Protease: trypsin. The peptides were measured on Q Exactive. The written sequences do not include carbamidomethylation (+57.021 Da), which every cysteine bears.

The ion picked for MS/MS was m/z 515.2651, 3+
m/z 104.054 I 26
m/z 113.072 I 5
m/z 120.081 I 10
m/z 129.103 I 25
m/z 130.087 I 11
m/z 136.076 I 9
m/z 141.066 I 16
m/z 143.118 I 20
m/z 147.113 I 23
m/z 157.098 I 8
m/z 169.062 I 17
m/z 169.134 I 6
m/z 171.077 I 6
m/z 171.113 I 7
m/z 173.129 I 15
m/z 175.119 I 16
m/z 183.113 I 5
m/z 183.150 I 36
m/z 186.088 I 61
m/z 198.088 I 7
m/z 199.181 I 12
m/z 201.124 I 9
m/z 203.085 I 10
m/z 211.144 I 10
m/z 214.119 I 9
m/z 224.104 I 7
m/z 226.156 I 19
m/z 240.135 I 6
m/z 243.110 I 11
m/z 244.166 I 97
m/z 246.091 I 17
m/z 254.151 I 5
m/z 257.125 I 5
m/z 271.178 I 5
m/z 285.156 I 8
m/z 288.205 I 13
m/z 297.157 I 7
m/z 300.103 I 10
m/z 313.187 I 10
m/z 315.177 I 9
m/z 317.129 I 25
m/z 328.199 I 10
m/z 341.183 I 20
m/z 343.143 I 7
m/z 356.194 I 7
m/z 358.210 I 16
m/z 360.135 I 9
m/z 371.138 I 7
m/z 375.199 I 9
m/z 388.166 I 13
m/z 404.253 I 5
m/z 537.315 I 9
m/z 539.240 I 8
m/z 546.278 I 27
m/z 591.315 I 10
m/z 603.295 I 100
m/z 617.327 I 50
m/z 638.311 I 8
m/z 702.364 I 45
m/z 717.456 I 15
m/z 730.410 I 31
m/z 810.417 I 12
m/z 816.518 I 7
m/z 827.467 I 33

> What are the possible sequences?
ANMAVGGAGIVGGMNPK
Certainty: 99%

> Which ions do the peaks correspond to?
603.30 [y6], 244.17 [y2], 186.09 [b2], 702.36 [y7], 546.28 [y5], 104.05 [imm M], 129.10 [y1-H2O], 317.13 [b3], 147.11 [y1], 341.18 [y3-NH3], 143.12 [internal AV-CO], 226.16 [y2-H2O], 246.09 [internal NM], 169.06 [b2-NH3], 358.21 [y3], 388.17 [b4], 130.09 [y1-NH3], 243.11 [internal GGAG], 203.09 [internal MA], 300.10 [b3-NH3], 214.12 [internal VGG], 360.14 [internal GGMN], 285.16 [internal AVGG], 157.10 [internal VG], 171.11 [internal AV], 343.14 [internal MNP], 371.14 [b4-NH3]

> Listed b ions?
b2, b3 and b4.